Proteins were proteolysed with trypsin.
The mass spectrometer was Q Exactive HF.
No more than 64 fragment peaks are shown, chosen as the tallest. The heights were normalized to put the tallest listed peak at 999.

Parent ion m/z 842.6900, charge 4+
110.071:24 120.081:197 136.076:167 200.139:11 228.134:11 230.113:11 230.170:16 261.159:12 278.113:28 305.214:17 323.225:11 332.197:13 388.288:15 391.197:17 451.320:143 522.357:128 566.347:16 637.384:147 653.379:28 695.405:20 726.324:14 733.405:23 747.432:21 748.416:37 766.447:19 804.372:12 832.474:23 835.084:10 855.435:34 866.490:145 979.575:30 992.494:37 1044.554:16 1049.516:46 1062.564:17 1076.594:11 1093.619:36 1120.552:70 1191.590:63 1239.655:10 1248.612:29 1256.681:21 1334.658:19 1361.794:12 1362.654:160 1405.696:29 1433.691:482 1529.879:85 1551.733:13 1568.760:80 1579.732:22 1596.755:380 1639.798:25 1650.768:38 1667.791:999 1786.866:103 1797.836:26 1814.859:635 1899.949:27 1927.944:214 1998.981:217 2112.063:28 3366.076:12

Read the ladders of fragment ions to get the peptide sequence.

The uncharged mass of the precursor at m/z 842.6900 (4+) is 3366.731 Da.

Take water plus a proton (19.018) as the start and read the y series from the C-terminus:
y1 451.320: +432.302 = K(+304.21)
y2 522.357: +71.037 = A
y3 637.384: +115.027 = D
y5 866.490: +229.106 = a gap that could be Q + T
y6 979.575: +113.085 = L/I
y7 1093.619: +114.044 = N
y8 1256.681: +163.062 = Y
Going from the last y ion to the whole peptide (MH+): 2111.06 = a stretch of undetermined residues

b series, N-terminal end first, starting from the mass of a proton (1.007):
b(n) 695.405: +694.398 = a stretch of undetermined residues
b(n) 855.435: +160.030 = C(+57.02)
b(n) 992.494: +137.059 = H
b(n) 1049.516: +57.022 = G
b(n) 1120.552: +71.036 = A
b(n) 1191.590: +71.038 = A
b(n) 1248.612: +57.022 = G
b(n) 1362.654: +114.042 = N
b(n) 1433.691: +71.037 = A
b(n) 1596.755: +163.064 = Y
b(n) 1667.791: +71.036 = A
b(n) 1814.859: +147.068 = F
b(n) 1927.944: +113.085 = L/I
b(n) 1998.981: +71.037 = A
b(n) 2112.063: +113.082 = L/I

From these steps alone: [694.398]C[Carbamidomethyl]HGAAGNAYAFLALYNL[229.106]DAK[TMTpro]. L is written for L/I.

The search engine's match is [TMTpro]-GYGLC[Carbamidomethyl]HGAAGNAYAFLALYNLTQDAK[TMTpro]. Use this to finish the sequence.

694.398 = [TMTpro]-GYGL (calculated 694.397)
229.106 = TQ (calculated 229.106)
The whole peptide comes to 3366.732 Da, against 3366.731 measured.

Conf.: firm
Peak identities: 451.320 = y_1; 522.357 = y_2; 637.384 = y_3; 866.490 = y_5; 979.575 = y_6; 1093.619 = y_7; 1256.681 = y_8; 695.405 = b_4; 855.435 = b_5; 992.494 = b_6; 1049.516 = b_7; 1120.552 = b_8; 1191.590 = b_9; 1248.612 = b_10; 1362.654 = b_11; 1433.691 = b_12; 1596.755 = b_13; 1667.791 = b_14; 1814.859 = b_15; 1927.944 = b_16; 1998.981 = b_17; 2112.063 = b_18; 747.432 = y_4-H2O; 748.416 = y_4-NH3; 1076.594 = y_7-NH3; 1239.655 = y_8-NH3; 1579.732 = b_13-NH3; 1650.768 = b_14-NH3; 1797.836 = b_15-NH3; 1334.658 = a_11; 1405.696 = a_12; 1568.760 = a_13; 1639.798 = a_14; 1786.866 = a_15; 1899.949 = a_16; 200.139 = int NL-CO; 228.134 = int NL; 230.113 = int TQ; 261.159 = int FL; 278.113 = int YN; 332.197 = int AFL; 391.197 = int LYN; 110.071 = H immonium; 120.081 = F immonium; 136.076 = Y immonium; 305.214 = whole tag